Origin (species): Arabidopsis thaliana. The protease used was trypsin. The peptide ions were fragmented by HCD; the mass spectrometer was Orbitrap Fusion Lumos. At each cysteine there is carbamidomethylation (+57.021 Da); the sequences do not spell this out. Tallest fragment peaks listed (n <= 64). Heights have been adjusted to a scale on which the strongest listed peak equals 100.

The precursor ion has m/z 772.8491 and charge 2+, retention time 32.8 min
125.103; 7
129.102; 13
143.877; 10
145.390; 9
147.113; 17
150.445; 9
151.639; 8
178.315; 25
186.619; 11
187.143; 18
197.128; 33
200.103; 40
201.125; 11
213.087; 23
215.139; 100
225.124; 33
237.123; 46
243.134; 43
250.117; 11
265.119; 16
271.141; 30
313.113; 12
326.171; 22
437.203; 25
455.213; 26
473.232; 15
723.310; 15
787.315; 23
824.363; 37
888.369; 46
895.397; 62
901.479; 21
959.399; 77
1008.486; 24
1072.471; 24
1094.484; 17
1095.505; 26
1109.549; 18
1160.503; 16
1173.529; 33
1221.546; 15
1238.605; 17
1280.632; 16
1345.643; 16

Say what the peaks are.
a(2) at 215.14, y(8) at 959.40, y(8)-CH4SO at 895.40, y(7) at 888.37, b(2) at 243.13, y(7)-CH4SO at 824.36, b(2)-H2O at 225.12, y(10) at 1173.53, b(4)-H2O at 455.21, y(9)-CH4SO at 1008.49, y(9) at 1072.47, y(6) at 787.32, y(1) at 147.11, y(6)-CH4SO at 723.31, b(4) at 473.23, y(1)-H2O at 129.10

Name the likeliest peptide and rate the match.
ELETLATCGM[Oxidation]FEK
Reliability: almost certain, 99%
Other possibilities: nothing close

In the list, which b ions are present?
b2 and b4.

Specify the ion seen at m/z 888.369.
m/z 888.369 corresponds to y(7), i.e. the last 7 residues (TCGMFEK), charge 1+.

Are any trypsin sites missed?
No site was missed.

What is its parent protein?
Protein TOC75-3, chloroplastic (TOC75-3, Q9STE8), residues 212 to 224; it is shared, with other genes numbering 3.